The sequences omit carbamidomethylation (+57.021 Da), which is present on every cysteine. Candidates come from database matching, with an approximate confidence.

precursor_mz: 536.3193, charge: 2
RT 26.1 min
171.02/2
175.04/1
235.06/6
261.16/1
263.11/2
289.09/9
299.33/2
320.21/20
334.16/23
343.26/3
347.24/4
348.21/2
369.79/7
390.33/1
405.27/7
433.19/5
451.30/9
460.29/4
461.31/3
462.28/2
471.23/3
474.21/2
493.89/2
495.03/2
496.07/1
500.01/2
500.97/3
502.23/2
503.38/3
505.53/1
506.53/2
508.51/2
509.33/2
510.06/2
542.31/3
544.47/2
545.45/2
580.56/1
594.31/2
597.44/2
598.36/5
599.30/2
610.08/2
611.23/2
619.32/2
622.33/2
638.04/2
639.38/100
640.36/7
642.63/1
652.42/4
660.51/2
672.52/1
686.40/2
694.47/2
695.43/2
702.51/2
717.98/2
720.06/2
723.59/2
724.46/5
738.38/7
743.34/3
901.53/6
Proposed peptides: {"AVYVPAKPAR": "very high"}
Modifications: none
Share of listed intensity explained: 64%
Peak assignments:
171.02/2 (unknown)
175.04/1 (unknown)
235.06/6 (unknown)
261.16/1 (unknown)
263.11/2 (unknown)
289.09/9 (unknown)
299.33/2 (unknown)
320.21/20 (y6^2+)
334.16/23 (b3)
343.26/3 (y3)
347.24/4 (unknown)
348.21/2 (unknown)
369.79/7 (y7^2+)
390.33/1 (unknown)
405.27/7 (a4)
433.19/5 (b4)
451.30/9 (y8^2+)
460.29/4 (unknown)
461.31/3 (unknown)
462.28/2 (unknown)
471.23/3 (y4)
474.21/2 (unknown)
493.89/2 (unknown)
495.03/2 (unknown)
496.07/1 (unknown)
500.01/2 (unknown)
500.97/3 (y9^2+)
502.23/2 (unknown)
503.38/3 (unknown)
505.53/1 (unknown)
506.53/2 (unknown)
508.51/2 (unknown)
509.33/2 (unknown)
510.06/2 (unknown)
542.31/3 (y5)
544.47/2 (unknown)
545.45/2 (unknown)
580.56/1 (unknown)
594.31/2 (unknown)
597.44/2 (unknown)
598.36/5 (unknown)
599.30/2 (unknown)
610.08/2 (unknown)
611.23/2 (unknown)
619.32/2 (unknown)
622.33/2 (unknown)
638.04/2 (unknown)
639.38/100 (y6)
640.36/7 (y6 13C)
642.63/1 (unknown)
652.42/4 (unknown)
660.51/2 (unknown)
672.52/1 (unknown)
686.40/2 (unknown)
694.47/2 (unknown)
695.43/2 (unknown)
702.51/2 (unknown)
717.98/2 (unknown)
720.06/2 (unknown)
723.59/2 (unknown)
724.46/5 (unknown)
738.38/7 (y7)
743.34/3 (unknown)
901.53/6 (y8)

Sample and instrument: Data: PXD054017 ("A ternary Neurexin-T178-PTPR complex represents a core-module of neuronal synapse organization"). Species in the dataset: Mus musculus and Rattus norvegicus. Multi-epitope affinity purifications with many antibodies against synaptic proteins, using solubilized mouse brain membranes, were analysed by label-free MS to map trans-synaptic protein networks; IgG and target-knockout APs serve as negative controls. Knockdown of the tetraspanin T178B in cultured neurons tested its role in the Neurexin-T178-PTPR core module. Experimental condition: material: brain membrane fraction; genotype: NRX3 knockout; treatment: affinity purification with anti-NRX3; method: Orbitrap Elite, CID top10. The digestion used trypsin. Fragmentation mode: CID. Low-resolution MS/MS; allow 0.5 m/z on fragment masses.